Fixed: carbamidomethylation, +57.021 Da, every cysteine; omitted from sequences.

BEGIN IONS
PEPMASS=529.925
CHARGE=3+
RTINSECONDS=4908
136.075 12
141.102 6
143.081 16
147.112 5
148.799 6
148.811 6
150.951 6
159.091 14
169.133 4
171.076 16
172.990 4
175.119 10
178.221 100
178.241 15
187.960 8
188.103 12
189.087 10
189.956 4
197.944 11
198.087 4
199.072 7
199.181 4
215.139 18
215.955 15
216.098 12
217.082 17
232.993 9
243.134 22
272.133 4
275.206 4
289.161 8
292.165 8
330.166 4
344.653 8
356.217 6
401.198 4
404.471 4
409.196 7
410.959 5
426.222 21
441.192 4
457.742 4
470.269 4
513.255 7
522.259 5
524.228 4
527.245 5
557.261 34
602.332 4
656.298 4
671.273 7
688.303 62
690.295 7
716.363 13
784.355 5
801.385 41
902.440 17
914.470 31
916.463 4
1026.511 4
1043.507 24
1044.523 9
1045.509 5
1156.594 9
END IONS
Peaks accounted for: 175.119 (y1+); 289.161 (y2+); 426.222 (y3+); 557.261 (y4+); 688.303 (y5+); 344.653 (y5++); 801.385 (y6+); 401.198 (y6++); 914.470 (y7+); 457.742 (y7++); 1043.507 (y8+); 522.259 (y8++); 1156.594 (y9+); 216.098 (b2+); 272.133 (y2-NH3+); 409.196 (y3-NH3+); 671.273 (y5-NH3+); 784.355 (y6-NH3+); 513.255 (y8-H2O++); 198.087 (b2-H2O+); 199.072 (b2-NH3+); 527.245 (b5-H2O+); 188.103 (a2+); 171.076 (internal-TS-H2O); 189.087 (internal-TS); 215.139 (internal-EL-CO); 217.082 (internal-SE); 243.134 (internal-EL); 330.166 (internal-SEL); 356.217 (internal-LEL)
Peptide: NTSELELLMMHNR
Assignment confidence: high
Alternatives: none found
Modified residues: none; Elemental formula: C65H110N20O22S2; Calculated monoisotopic mass: 1586.7545 Da; Bonds covered: 10 of 12; Peptide ends: one end was not made by the enzyme; Order taken from the database: N1-T2, S3-E4

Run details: Material from Arabidopsis thaliana was analysed. The sample: strain: Col-0; method: IP-MS, 140 min gradient, Orbitrap. Protein digestion was performed with trypsin. Fragmentation mode: HCD.